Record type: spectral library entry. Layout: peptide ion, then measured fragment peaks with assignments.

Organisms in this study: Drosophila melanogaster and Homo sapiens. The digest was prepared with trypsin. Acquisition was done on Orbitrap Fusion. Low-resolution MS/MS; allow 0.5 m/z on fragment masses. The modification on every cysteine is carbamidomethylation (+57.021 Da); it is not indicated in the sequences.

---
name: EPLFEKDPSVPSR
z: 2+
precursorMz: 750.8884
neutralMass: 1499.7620
Mz: [120.1,129.1,175.1,199.1,233.1,240.1,277.1,294.2,322.1,342.1,359.1,360.2,390.2,441.2,469.1,487.2,581.3,598.2,637.6,642.3,643.3,686.5,715.6,726.6,732.5,733.3,742.0,757.3,758.3,823.4,841.3,842.2,859.3,885.4,886.4,1014.4,1015.4,1124.4,1161.5,1162.4]
RelativeIntensity: [7,6,5,5,6,4,6,8,5,5,25,3,3,11,6,4,7,4,6,86,20,18,4,7,4,4,100,13,4,3,22,6,5,11,4,14,6,3,9,4]
assignment: ["immonium F",null,"y1","a2",null,null,null,null,"b3-H2O","y3-NH3","y3","y3 13C",null,"y4-NH3","b4-H2O","b4","y10²⁺","b5-H2O",null,"y6","y6 13C","y12²⁺",null,null,null,null,"p-H2O²⁺","y7","y7 13C",null,"b7-H2O",null,"b7","y8","y8 13C","y9",null,"b10-H2O","y10","y10 13C"]
Probability correct: 99%